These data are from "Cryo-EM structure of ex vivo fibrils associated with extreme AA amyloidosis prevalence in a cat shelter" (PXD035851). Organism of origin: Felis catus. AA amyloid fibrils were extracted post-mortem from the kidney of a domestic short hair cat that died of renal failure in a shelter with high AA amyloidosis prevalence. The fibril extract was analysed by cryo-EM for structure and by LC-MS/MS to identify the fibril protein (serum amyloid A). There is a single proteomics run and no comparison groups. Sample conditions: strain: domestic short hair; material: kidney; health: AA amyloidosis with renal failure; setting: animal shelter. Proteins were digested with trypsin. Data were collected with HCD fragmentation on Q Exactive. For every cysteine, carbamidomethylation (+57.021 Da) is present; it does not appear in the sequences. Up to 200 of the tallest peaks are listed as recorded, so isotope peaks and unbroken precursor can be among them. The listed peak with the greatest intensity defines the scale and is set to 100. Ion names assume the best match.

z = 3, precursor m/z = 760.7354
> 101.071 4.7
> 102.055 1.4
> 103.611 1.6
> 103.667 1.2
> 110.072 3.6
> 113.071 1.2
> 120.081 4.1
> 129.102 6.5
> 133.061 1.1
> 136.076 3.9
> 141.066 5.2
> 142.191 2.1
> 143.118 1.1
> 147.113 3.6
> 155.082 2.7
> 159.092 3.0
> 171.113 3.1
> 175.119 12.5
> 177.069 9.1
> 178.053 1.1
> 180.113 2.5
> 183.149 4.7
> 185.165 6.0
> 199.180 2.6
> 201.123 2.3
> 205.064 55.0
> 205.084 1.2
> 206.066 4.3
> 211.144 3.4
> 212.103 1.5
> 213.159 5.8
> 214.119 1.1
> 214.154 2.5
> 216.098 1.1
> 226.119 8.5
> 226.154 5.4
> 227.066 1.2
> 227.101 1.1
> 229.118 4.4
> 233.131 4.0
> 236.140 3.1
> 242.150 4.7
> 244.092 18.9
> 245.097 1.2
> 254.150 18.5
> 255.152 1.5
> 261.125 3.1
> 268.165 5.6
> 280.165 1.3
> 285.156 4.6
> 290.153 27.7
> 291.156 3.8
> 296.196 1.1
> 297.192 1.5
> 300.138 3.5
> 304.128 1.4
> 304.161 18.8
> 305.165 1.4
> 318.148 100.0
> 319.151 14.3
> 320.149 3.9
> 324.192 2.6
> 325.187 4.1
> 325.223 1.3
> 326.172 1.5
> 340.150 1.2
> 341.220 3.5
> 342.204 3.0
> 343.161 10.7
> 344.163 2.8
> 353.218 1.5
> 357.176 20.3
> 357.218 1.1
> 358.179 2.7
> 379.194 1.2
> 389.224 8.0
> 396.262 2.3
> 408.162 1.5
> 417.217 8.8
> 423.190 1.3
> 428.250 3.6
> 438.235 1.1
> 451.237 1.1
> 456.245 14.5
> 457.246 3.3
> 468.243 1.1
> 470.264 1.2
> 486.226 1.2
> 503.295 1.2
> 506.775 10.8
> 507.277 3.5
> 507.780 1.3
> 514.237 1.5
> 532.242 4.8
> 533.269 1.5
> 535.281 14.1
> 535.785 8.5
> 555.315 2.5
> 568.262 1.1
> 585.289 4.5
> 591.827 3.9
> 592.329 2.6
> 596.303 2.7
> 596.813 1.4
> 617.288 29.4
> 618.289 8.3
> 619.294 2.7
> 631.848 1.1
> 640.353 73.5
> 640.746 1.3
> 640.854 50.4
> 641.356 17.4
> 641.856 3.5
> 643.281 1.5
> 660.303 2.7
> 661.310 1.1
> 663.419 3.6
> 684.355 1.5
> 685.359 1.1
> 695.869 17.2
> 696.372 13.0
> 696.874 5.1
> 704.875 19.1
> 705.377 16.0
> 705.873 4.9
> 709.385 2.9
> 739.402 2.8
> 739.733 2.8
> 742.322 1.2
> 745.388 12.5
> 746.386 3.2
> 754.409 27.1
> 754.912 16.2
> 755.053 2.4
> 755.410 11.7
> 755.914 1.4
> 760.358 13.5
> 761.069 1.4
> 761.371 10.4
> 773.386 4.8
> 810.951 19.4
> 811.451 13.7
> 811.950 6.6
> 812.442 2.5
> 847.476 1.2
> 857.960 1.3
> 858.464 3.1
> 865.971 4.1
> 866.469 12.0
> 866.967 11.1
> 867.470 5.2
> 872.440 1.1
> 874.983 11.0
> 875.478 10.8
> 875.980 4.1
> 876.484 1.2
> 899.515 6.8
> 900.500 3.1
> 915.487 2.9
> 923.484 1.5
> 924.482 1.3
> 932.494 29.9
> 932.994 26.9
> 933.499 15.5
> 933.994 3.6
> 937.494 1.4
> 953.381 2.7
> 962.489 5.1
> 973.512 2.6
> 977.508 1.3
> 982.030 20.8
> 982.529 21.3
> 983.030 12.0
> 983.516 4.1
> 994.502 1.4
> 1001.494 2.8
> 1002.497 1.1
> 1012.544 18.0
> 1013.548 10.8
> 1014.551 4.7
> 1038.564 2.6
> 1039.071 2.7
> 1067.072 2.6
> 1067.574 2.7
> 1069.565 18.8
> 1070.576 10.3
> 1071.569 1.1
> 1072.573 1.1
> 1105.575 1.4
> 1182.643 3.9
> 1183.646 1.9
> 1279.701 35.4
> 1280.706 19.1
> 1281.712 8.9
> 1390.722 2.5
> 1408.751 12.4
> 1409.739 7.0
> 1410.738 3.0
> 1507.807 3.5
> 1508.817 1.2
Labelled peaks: 101.071 immonium Q, 102.055 immonium E, 141.066 b2-64, 143.118 int(GL-28), 155.082 int(GP), 171.113 int(GL), 175.119 y1, 177.069 a2, 183.149 int(PL-28), 185.165 int(LV-28), 201.123 int(VE-28), 205.064 b2, 206.066 b2 iso1, 211.144 int(PL), 212.103 int(GPG), 213.159 int(LV), 214.154 int(QL-28), 216.098 int(DQ-28), 226.154 int(KP), 227.101 int(EP), 229.118 int(VE), 242.150 int(QL), 244.092 int(DQ), 245.097 int(DQ) iso1, 254.150 b3-64, 255.152 b3-64 iso1, 268.165 int(PLG), 290.153 a3, 291.156 a3 iso1, 300.138 b3-18, 304.161 y2, 305.165 y2 iso1, 318.148 b3, 319.151 b3 iso1, 324.192 int(LVE-18), 325.187 int(LGPG), 326.172 int(VEP), 341.220 int(QLV), 342.204 int(LVE), 343.161 int(VDQ), 344.163 int(VDQ) iso1, 353.218 b4-64, 357.176 int(DQL), 358.179 int(DQL) iso1, 389.224 a4, 396.262 int(PGLK), 417.217 b4, 456.245 int(LVDQ), 457.246 int(LVDQ) iso1, 468.243 b5-64, 470.264 int(QLVE), 506.775 y9(2+), 507.277 y9(2+) iso1, 507.780 y9(2+) iso2, 514.237 b5-18, 532.242 b5, 535.281 y10(2+), 535.785 y10(2+) iso1, 591.827 y11(2+), 592.329 y11(2+) iso1, 596.303 b6-64, 617.288 y5, 618.289 y5 iso1, 619.294 y5 iso2, 631.848 y12-17(2+), 640.353 y12(2+), 640.854 y12(2+) iso1, 641.356 y12(2+) iso2, 641.856 y12(2+) iso3, 643.281 b6-17, 660.303 b6, 661.310 b6 iso1, 695.869 y13-18(2+), 696.372 y13-18(2+) iso1, 696.874 y13-18(2+) iso2, 704.875 y13(2+), 705.377 y13(2+) iso1, 705.873 y13(2+) iso2, 709.385 b7-64, 739.402 precursor-64(3+), 739.733 precursor-64(3+) iso1, 745.388 y6, 746.386 y6 iso1, 754.409 y14(2+), 754.912 y14(2+) iso1, 755.053 precursor-17(3+), 755.410 y14(2+) iso2, 755.914 y14(2+) iso3, 773.386 b7, 810.951 y15(2+), 811.451 y15(2+) iso1, 811.950 y15(2+) iso2, 858.464 y7, 865.971 y16-18(2+), 866.469 y16-17(2+), 866.967 y16-17(2+) iso1, 867.470 y16-17(2+) iso2, 874.983 y16(2+), 875.478 y16(2+) iso1, 875.980 y16(2+) iso2, 876.484 y16(2+) iso3, 915.487 y8, 923.484 y17-18(2+), 932.494 y17(2+), 932.994 y17(2+) iso1, 933.499 y17(2+) iso2, 933.994 y17(2+) iso3, 937.494 b9-64, 973.512 y18-17(2+), 982.030 y18(2+), 982.529 y18(2+) iso1, 983.030 y18(2+) iso2, 1001.494 b9, 1002.497 b9 iso1, 1012.544 y9, 1013.548 y9 iso1, 1014.551 y9 iso2, 1038.564 y19(2+), 1039.071 y19(2+) iso1, 1067.072 y20(2+), 1067.574 y20(2+) iso1, 1069.565 y10, 1070.576 y10 iso1, 1182.643 y11, 1183.646 y11 iso1, 1279.701 y12, 1280.706 y12 iso1, 1281.712 y12 iso2, 1390.722 y13-18, 1408.751 y13, 1507.807 y14, 1508.817 y14 iso1
Suggested sequence: M[+15.9949]GLVDQLVEPLGPGLKPSEER [firm]
Formula: C99H166N26O33S; Calculated monoisotopic mass: 2279.1831 Da; Precursor error: +0.5 ppm; Matched intensity: 88%; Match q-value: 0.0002; Protein match: enoyl-CoA hydratase (HADHA, A0ABI7XMS2); Residues: 215-235; Observed mass: 2279.184 Da; Residues whose order the peaks leave open: P17-E19